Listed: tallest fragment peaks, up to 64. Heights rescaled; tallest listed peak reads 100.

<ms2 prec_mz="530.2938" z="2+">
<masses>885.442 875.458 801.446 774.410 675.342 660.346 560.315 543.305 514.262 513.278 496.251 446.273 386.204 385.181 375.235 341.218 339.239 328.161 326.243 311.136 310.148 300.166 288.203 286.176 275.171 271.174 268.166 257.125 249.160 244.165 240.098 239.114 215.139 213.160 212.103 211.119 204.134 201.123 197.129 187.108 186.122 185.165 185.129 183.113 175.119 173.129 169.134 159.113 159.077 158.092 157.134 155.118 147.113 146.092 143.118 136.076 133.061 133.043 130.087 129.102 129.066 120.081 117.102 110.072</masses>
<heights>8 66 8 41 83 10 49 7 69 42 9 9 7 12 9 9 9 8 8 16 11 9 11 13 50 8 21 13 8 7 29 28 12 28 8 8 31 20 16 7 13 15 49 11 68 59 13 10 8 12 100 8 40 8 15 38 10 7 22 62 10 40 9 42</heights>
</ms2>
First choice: ALTVDNASLR, probability 0.99
Monoisotopic mass: 1058.5720 Da
Error: +1.0 ppm
Matched intensity: 37%
Bond coverage: 8 of 9
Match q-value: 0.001
Observed mass: 1058.573 Da
Residues whose order the peaks leave open: A1-L2
Peaks accounted for: a2+ (157.134); y1-NH3+ (158.092); y1+ (175.119); b2+ (185.129); b3-H2O+ (268.166); y2-NH3+ (271.174); b3+ (286.176); y2+ (288.203); y3+ (375.235); internal NASL (386.204); y4+ (446.273); y5+ (560.315); y6+ (675.342); y7+ (774.410); y8+ (875.458)

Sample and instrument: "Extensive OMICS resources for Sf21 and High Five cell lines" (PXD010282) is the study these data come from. The study covers Spodoptera frugiperda and Trichoplusia ni. Conditions of this sample: strain: Sf21; material: cells; extract: tryptic peptides, high pH reversed-phase prefractionated; method: MaxQuant Andromeda peak list, HCD FTMS. Digestion protease: trypsin. Peaks come from MaxQuant's processed lists, in which most multiply charged fragments are given as 1+.